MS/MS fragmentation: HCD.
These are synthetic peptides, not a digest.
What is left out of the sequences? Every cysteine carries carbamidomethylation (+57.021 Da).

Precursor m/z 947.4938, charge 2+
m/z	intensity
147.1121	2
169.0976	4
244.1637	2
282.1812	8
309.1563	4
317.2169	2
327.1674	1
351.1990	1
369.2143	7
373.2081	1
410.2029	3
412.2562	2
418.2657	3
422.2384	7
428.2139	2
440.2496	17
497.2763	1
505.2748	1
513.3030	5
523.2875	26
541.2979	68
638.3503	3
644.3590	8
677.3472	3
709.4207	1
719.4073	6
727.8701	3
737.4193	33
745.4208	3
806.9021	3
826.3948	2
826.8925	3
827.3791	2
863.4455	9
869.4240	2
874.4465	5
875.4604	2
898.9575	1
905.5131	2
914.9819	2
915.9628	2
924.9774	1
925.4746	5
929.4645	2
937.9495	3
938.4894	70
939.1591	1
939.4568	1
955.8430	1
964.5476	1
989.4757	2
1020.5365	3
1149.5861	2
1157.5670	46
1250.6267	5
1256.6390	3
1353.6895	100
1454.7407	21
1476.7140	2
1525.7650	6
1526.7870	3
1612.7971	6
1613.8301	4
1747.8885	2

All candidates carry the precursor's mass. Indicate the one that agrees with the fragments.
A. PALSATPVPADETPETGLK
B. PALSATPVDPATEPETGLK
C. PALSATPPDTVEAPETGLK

A, which is PALSATPVPADETPETGLK. Counting the matched b and y ions gives 31 for A, 27 for B and 23 for C.

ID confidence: 0.99
Fragment matches:
- y13, 1353.6895
- p-H2O 2+, 938.4894
- b6, 541.2979
- y11, 1157.5670
- b8, 737.4193
- b6-H2O, 523.2875
- y14, 1454.7407
- b5, 440.2496
- y17 2+, 863.4455
- y6, 644.3590
- b3, 282.1812
- b5-H2O, 422.2384
- b4, 369.2143
- y16, 1612.7971
- y15, 1525.7650
- b8-H2O, 719.4073
- b13, 1250.6267
- y8, 874.4465
- a6, 513.3030
- b2, 169.0976
- y7, 745.4208
- y16 2+, 806.9021
- y14 2+, 727.8701
- y4, 418.2657
- b11, 1020.5365
- y12, 1256.6390
- b7, 638.3503
- y13 2+, 677.3472
- b12, 1149.5861
- b15, 1476.7140
- b18, 1747.8885
- y1, 147.1121
- a5, 412.2562
- y9, 989.4757
- y3, 317.2169
- b10, 905.5131
- a8, 709.4207
- internal LSAT, 373.2081
- y18 2+, 898.9575
- b4-H2O, 351.1990